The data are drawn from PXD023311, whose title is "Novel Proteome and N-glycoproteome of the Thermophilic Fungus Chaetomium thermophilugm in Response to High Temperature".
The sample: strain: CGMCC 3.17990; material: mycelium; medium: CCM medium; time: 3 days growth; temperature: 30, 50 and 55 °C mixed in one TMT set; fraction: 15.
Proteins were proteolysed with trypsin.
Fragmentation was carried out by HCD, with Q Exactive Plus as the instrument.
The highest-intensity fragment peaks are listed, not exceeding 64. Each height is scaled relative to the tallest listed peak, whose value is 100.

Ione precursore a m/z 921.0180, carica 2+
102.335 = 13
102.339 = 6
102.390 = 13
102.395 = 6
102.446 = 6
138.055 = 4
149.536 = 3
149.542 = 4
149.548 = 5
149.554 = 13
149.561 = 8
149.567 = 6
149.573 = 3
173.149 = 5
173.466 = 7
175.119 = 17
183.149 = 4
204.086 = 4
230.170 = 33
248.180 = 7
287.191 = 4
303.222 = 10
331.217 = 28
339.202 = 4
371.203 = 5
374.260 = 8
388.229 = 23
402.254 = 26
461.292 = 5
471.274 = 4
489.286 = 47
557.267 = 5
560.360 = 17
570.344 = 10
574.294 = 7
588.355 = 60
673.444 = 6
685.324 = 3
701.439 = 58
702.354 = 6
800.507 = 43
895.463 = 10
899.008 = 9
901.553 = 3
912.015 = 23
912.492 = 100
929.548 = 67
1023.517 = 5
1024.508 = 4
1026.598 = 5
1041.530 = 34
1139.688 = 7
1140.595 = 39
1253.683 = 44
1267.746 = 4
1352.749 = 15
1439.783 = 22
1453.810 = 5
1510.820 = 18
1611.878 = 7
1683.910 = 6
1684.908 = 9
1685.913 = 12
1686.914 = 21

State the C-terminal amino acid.
R, that is, arginine.

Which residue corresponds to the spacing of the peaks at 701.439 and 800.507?
Spacing 99.068 -> valine (V), residue mass 99.068.

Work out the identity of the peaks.
y1 = 175.119 | intact tag = 230.170 | a1 = 303.222 | b1 = 331.217 | PIQ internal = 339.202 | y4-NH3 = 371.203 | a2 = 374.260 | y4 = 388.229 | b2 = 402.254 | a3 = 461.292 | b3-H2O = 471.274 | b3 = 489.286 | y6-NH3 = 557.267 | a4 = 560.360 | b4-H2O = 570.344 | y6 = 574.294 | b4 = 588.355 | a5 = 673.444 | y7-NH3 = 685.324 | b5 = 701.439 | y7 = 702.354 | b6 = 800.507 | y9-NH3 = 895.463 | a7 = 901.553 | prec-H2O(2+) = 912.015 | y9 = 912.492 | b7 = 929.548 | y10-H2O = 1023.517 | y10-NH3 = 1024.508 | b8 = 1026.598 | y10 = 1041.530 | b9 = 1139.688 | y11 = 1140.595 | y12 = 1253.683 | b10 = 1267.746 | y13 = 1352.749 | y14 = 1439.783 | b12 = 1453.810 | b13 = 1510.820

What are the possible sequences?
(tmt)-TASVIVEPIQGEGGVR, probability 99%

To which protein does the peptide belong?
acetylornithine transaminase (CTHT_0015760, G0S227, Chaetomium thermophilum), residues 236 to 251.

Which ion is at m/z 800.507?
m/z 800.507: b6, the first 6 residues (TASVIV), charge 1+.

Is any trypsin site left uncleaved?
None present.

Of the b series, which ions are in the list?
b1, b2, b3, b4, b5, b6, b7, b8, b9, b10, b12 and b13.